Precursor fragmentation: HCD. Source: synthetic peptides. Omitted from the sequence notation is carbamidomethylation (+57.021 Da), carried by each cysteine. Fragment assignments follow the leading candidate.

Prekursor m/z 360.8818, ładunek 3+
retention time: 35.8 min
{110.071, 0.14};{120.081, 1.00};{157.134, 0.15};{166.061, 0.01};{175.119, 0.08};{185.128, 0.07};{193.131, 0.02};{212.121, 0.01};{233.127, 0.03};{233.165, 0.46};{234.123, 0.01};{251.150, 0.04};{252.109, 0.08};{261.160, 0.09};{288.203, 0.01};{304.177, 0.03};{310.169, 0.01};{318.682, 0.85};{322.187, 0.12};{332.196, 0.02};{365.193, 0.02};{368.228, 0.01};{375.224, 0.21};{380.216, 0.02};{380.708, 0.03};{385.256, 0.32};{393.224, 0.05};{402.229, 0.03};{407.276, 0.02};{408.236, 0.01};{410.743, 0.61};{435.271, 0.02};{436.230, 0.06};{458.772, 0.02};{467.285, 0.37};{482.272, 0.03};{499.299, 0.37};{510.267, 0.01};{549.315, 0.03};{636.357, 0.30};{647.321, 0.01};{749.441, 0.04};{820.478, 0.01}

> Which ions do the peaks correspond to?
175.12 is y1 +R, 288.20 is y2 +L, 385.26 is y3 +P, 193.13 is y3(2+), 499.30 is y4 +N, 636.36 is y5 +H, 318.68 is y5(2+), 749.44 is y6 +I, 375.22 is y6(2+), 820.48 is y7 +A, 410.74 is y7(2+), 467.29 is y8(2+) +L, 261.16 is b2 +FL, 332.20 is b3 +A, 368.23 is y3-NH3, 482.27 is y4-NH3, 310.17 is y5-NH3(2+), 402.23 is y7-NH3(2+), 458.77 is y8-NH3(2+), 233.17 is a2, 157.13 is LA-CO internal, 185.13 is LA internal, 251.15 is IH internal, 252.11 is HN internal, 322.19 is AIH internal, 365.19 is IHN internal, 435.27 is LAIH internal, 436.23 is AIHN internal, 110.07 is Imm-H, 120.08 is Imm-F

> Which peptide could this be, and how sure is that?
FLAIHNPLR
Estimated confidence: almost certain
Lower-ranked matches: none close